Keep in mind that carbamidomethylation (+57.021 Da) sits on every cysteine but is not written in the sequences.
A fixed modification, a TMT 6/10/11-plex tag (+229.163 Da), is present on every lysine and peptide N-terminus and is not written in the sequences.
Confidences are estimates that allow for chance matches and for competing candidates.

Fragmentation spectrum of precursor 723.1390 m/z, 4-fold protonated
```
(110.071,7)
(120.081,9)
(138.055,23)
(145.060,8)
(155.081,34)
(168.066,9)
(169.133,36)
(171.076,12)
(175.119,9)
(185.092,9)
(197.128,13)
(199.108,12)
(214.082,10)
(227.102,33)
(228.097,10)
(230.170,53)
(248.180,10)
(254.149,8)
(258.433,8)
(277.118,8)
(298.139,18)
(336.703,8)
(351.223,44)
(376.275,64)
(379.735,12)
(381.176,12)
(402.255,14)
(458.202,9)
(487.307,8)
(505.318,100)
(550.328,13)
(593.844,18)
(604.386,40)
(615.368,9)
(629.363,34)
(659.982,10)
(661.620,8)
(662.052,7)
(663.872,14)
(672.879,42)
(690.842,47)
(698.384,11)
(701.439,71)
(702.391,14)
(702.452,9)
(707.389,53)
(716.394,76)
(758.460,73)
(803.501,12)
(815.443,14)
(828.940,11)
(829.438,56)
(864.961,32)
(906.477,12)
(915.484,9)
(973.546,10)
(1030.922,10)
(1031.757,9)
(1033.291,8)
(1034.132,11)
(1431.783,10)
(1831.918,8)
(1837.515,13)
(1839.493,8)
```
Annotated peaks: 505.318 (y2), 716.394 (b10++), 758.460 (y5), 701.439 (y4), 376.275 (y1), 829.438 (b12++), 230.170 (intact tag), 707.389 (b10-H2O++), 351.223 (y4++), 672.879 (b9++), 604.386 (y3), 169.133 (int. PV-CO), 155.081 (int. GP), 629.363 (b8++), 227.102 (int. PE), 864.961 (b13++), 593.844 (b7++), 298.139 (int. PEA), 402.255 (b3++), 663.872 (b9-H2O++), 815.443 (y21+++), 550.328 (b6++), 197.128 (int. PV), 199.108 (int. PE-CO), 906.477 (b14-H2O++), 803.501 (b3), 379.735 (y5++), 1431.783 (b10), 973.546 (y8), 915.484 (b14++), 185.092 (int. SP), 254.149 (int. GPV), 487.307 (y2-H2O), 145.060 (int. SG)
Rank 1: SEKPAQSASSPEATSGSAGPVEK
Confidence: almost certain
Chemical formula: C114[13C]12H208N29[15N]3O44; Calculated monoisotopic mass: 2888.5336 Da; Precursor mass error: -2.3 ppm; Matched intensity: 76%; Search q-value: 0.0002; Measured neutral mass: 2888.527 Da; Stretches of unproven order: S1-E2, P4-Q6, P11-E12, G16-A18

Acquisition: The biological source of the sample is Mus musculus. Sample conditions: material: primary lung fibroblasts; tmt channels: control, hypoosmotic, hyperosmotic, low temperature, high temperature (duplicates) mixed in one run. Cleavage enzyme: trypsin. Mass spectrometer: Q Exactive. Fragmentation method: HCD.